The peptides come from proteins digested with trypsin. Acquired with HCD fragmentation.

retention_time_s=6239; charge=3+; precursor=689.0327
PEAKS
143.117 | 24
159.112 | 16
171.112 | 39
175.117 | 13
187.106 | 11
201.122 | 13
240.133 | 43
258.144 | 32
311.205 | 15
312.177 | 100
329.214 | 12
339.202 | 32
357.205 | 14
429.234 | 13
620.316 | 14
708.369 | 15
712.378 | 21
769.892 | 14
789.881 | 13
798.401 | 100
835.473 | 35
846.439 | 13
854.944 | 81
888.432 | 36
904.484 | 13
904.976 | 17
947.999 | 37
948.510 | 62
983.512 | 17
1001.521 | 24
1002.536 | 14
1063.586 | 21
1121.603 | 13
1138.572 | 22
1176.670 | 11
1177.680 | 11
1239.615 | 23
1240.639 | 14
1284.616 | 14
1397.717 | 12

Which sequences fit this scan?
{"VASVIGDAITHINTVFDHR": "confident, 99%"}

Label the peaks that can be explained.
a(2) 143.117
b(2) 171.112
y(1) 175.117
int TV 201.122
b(3)-H2O 240.133
b(3) 258.144
y(2) 312.177
b(4)-H2O 339.202
y(10)²⁺ 620.316
y(12)²⁺ 712.378
y(13)²⁺ 769.892
y(14)-NH3²⁺ 789.881
y(14)²⁺ 798.401
y(15)-NH3²⁺ 846.439
y(15)²⁺ 854.944
y(7) 888.432
y(16)²⁺ 904.484
y(17)²⁺ 947.999
y(17)²⁺ isotope 948.510
y(18)²⁺ 983.512
y(8) 1001.521
y(9) 1138.572
b(12) 1177.680
y(10) 1239.615